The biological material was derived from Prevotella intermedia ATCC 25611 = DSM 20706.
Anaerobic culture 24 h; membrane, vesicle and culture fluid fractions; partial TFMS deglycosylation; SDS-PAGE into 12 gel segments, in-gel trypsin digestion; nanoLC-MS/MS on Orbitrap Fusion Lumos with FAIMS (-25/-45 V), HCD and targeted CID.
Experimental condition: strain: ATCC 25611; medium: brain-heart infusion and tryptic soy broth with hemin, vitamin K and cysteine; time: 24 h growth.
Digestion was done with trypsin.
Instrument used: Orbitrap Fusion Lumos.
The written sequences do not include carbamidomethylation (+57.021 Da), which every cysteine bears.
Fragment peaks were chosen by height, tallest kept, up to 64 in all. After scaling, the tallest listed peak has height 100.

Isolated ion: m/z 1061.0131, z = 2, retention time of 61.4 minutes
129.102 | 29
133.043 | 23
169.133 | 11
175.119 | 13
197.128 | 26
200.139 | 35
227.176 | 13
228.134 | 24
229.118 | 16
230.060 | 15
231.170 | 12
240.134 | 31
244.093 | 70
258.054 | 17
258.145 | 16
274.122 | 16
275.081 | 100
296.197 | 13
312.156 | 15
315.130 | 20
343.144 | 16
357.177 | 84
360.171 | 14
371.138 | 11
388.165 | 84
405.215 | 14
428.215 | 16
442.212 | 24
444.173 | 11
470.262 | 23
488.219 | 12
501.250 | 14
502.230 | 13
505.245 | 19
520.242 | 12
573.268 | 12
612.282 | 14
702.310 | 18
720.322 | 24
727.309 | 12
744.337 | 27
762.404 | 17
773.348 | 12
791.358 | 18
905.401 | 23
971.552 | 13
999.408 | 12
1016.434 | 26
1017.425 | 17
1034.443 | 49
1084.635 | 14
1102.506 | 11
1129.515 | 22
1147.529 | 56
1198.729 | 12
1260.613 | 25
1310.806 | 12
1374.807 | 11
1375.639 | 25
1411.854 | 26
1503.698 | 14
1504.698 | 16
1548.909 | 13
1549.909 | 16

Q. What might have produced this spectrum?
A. EKFDAEANEIIDQICNLV
Confidence in the match: 99%
Alternatives: none

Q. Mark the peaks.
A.
- y2, 231.170
- y4, 505.245
- b2, 258.145
- b3, 405.215
- b4, 520.242
- b6, 720.322
- b7, 791.358
- b8, 905.401
- b9, 1034.443
- b10, 1147.529
- b11, 1260.613
- b12, 1375.639
- b13, 1503.698
- y4-NH3, 488.219
- b2-H2O, 240.134
- b4-H2O, 502.230
- b5-H2O, 573.268
- b6-H2O, 702.310
- b7-H2O, 773.348
- b9-H2O, 1016.434
- b9-NH3, 1017.425
- b10-H2O, 1129.515
- int. EAN, 315.130
- int. NEI, 357.177
- int. ICN, 388.165
- int. ANEI, 428.215
- int. EANE, 444.173
- int. NEII, 470.262
- int. ICNL, 501.250
- imm(C(cam)), 133.043
- b13 M+1, 1504.698